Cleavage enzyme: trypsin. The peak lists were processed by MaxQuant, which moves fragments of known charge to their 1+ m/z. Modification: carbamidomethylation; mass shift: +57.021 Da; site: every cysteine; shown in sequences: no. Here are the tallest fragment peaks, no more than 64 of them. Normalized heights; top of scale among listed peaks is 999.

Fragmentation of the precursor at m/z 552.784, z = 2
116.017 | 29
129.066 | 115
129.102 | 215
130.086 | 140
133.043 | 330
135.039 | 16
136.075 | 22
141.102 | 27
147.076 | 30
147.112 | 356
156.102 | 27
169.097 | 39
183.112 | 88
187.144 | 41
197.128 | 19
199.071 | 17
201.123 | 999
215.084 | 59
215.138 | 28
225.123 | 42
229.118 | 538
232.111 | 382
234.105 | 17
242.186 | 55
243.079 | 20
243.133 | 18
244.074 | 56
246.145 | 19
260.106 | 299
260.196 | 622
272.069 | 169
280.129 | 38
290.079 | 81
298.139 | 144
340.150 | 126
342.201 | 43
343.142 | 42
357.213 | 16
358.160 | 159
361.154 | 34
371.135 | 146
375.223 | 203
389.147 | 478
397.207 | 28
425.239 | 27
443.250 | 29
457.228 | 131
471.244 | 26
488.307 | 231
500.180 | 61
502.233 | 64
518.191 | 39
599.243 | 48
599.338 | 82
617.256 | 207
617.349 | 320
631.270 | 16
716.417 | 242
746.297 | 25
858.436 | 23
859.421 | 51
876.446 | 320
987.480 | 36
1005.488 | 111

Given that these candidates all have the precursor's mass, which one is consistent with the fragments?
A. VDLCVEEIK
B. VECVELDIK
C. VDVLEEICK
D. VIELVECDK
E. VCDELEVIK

Candidate B.

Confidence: very strong
Matched peaks:
- y1-18, 129.10
- y1-17, 130.09
- immonium C(cam), 133.04
- y1, 147.11
- a2, 201.12
- int(EL-28), 215.14
- int(EL-18), 225.12
- b2, 229.12
- int(CV-28), 232.11
- y2-18, 242.19
- int(EL), 243.13
- int(CV), 260.11
- y2, 260.20
- int(EC-18), 272.07
- int(EC), 290.08
- int(ELD-18), 340.15
- int(VEL), 342.20
- y3-18, 357.21
- int(ELD), 358.16
- a3, 361.15
- b3-18, 371.14
- y3, 375.22
- b3, 389.15
- int(VELD), 457.23
- int(ELDI), 471.24
- y4, 488.31
- int(CVEL), 502.23
- int(ECVE), 518.19
- b5-18, 599.24
- y5-18, 599.34
- b5, 617.26
- y5, 617.35
- y6, 716.42
- y7-18, 858.44
- y7-17, 859.42
- y7, 876.45
- y8-18, 987.48
- y8, 1005.49